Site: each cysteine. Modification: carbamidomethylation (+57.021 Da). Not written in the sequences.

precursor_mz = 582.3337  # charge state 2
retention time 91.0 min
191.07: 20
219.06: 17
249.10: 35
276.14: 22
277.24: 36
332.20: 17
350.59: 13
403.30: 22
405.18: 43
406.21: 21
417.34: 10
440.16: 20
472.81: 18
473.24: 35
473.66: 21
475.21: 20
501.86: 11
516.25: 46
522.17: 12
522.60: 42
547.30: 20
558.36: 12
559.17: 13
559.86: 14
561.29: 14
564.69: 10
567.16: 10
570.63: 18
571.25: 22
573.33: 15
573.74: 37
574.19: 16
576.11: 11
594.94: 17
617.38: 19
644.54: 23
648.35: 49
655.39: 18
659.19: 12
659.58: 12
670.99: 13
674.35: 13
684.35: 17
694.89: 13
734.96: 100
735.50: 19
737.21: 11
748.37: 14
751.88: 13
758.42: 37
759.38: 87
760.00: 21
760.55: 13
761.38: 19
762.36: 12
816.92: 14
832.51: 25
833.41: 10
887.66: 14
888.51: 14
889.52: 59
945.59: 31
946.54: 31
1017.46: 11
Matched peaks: {"y6": 648.35, "b5": 516.25, "precursor-H2O 2+": 573.74, "y9 2+": 473.24, "b9": 946.54, "y9": 945.59, "y8": 832.51, "b4": 403.30, "a2": 191.07, "y5": 547.30, "b6": 617.38, "y7": 761.38, "b2": 219.06, "b3": 332.20, "y7 iso1": 762.36}
What it could be:
#1 AFLALTDTLAK	99%
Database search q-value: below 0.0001
Protein: Tetratricopeptide repeat protein 30 (AB1Y20_000279, A0AB34K5E6)
Neutral mass: 1162.653 Da

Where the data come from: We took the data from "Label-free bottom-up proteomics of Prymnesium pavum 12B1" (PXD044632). Species sampled: Prymnesium parvum. The sample: strain: 12B1; material: lyophilized cell pellet; extract: tryptic peptides (urea/SDS lysate). Protein digestion was performed with trypsin. The spectra come from Orbitrap Fusion, and fragmentation was by CID. MS2 resolution: low (0.5 m/z tolerance).